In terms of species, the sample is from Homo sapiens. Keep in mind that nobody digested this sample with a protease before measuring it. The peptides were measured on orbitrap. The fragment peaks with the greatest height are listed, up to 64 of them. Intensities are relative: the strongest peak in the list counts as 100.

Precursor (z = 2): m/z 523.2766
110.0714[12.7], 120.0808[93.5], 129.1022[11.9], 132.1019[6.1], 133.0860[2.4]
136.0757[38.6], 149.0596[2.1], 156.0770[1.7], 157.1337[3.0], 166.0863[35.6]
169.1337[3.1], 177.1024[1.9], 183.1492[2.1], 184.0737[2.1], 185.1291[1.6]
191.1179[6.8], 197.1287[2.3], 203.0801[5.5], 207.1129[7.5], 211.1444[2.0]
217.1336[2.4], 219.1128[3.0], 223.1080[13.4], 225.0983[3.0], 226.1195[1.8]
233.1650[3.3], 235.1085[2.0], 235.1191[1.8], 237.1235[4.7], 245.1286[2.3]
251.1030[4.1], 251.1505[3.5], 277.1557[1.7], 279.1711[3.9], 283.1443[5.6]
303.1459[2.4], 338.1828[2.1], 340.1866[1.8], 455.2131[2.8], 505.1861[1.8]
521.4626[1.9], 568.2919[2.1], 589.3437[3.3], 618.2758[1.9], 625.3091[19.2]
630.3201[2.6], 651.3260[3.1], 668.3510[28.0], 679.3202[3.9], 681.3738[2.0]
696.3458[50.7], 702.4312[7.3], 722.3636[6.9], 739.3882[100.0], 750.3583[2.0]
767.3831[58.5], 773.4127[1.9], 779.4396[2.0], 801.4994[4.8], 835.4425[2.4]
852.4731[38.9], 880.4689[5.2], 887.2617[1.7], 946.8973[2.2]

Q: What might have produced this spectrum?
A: RYTFGAALF (confidence 0.99)

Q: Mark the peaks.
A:
| m/z | ion |
|---|---|
| 120.08 | imm(F) |
| 136.08 | imm(Y) |
| 157.13 | int(AL-CO) |
| 166.09 | y1 |
| 185.13 | int(AL) |
| 279.17 | y2 |
| 303.15 | b2-NH3 |
| 568.29 | b4 |
| 625.31 | b5 |
| 668.35 | a6 |
| 679.32 | b6-NH3 |
| 696.35 | b6 |
| 739.39 | a7 |
| 750.36 | b7-NH3 |
| 767.38 | b7 |
| 852.47 | a8 |
| 880.47 | b8 |